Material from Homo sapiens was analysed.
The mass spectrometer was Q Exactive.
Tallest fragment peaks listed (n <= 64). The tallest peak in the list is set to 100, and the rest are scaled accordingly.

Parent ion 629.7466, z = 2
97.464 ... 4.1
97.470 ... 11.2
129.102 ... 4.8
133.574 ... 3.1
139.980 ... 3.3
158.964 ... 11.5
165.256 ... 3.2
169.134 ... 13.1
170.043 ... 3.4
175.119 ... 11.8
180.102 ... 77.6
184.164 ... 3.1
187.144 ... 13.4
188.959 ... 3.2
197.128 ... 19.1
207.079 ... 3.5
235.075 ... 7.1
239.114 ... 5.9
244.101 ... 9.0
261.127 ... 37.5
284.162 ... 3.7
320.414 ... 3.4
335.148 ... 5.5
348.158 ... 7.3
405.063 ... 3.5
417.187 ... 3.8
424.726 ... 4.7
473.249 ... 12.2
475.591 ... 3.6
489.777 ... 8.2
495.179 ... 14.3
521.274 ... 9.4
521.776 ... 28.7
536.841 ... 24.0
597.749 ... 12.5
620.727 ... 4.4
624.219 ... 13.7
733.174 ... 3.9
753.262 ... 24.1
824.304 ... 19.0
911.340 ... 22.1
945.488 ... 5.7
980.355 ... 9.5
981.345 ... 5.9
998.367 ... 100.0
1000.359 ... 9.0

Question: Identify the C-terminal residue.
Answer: Arginine (R)

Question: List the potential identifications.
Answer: LM[Oxidation]SSAEEC[Carbamidomethyl]C[Carbamidomethyl]R (0.99)

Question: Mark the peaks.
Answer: 175.119 = y1 | 197.128 = b2-CH4SO | 207.079 = internal M[Oxidation]S-CO | 235.075 = internal M[Oxidation]S | 261.127 = b2 | 284.162 = b3-CH4SO | 335.148 = y2 | 348.158 = b3 | 417.187 = b4-H2O | 495.179 = y3 | 597.749 = parent-CH4SO(2+) | 624.219 = y4 | 753.262 = y5 | 824.304 = y6 | 911.340 = y7 | 980.355 = y8-H2O | 981.345 = y8-NH3 | 998.367 = y8

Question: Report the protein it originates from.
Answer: Integrator complex subunit 1 (INTS1, Q8N201), residues 2091 to 2100.

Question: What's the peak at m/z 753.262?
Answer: The signal at m/z 753.262 is annotated y5: the last 5 residues (EECCR), charge 1+.